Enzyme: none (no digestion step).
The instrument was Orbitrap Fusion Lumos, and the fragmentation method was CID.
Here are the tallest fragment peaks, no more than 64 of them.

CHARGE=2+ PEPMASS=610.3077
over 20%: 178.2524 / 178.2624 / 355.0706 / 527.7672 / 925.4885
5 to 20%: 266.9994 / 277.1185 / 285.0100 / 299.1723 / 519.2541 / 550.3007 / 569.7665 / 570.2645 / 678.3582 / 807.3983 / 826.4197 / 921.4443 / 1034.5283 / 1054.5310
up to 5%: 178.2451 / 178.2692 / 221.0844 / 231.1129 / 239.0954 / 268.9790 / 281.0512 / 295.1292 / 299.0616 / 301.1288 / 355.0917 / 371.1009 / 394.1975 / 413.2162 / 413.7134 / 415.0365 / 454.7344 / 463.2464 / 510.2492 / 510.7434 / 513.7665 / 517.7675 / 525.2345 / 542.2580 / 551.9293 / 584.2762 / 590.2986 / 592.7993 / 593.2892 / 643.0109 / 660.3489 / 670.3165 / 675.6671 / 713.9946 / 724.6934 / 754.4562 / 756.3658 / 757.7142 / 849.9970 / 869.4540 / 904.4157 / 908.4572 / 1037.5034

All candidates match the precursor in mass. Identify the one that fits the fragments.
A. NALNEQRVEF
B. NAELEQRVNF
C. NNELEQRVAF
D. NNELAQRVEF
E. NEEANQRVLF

Answer: A
Tally of matched b and y ions: 18 for A, 4 for B, 2 for C, 12 for D and 2 for E.

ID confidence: 0.99
Assigned peaks: 295.1292 [y(2)+], 394.1975 [y(3)+], 550.3007 [y(4)+], 678.3582 [y(5)+], 807.3983 [y(6)+], 921.4443 [y(7)+], 1034.5283 [y(8)+], 517.7675 [y(8)++], 299.1723 [b(3)+], 413.2162 [b(4)+], 542.2580 [b(5)+], 670.3165 [b(6)+], 826.4197 [b(7)+], 413.7134 [b(7)++], 925.4885 [b(8)+], 463.2464 [b(8)++], 1054.5310 [b(9)+], 527.7672 [b(9)++], 277.1185 [y(2)-H2O+], 660.3489 [y(5)-H2O+], 904.4157 [y(7)-NH3+], 525.2345 [b(5)-NH3+], 908.4572 [b(8)-NH3+], 454.7344 [b(8)-NH3++], 1037.5034 [b(9)-NH3+], 519.2541 [b(9)-NH3++]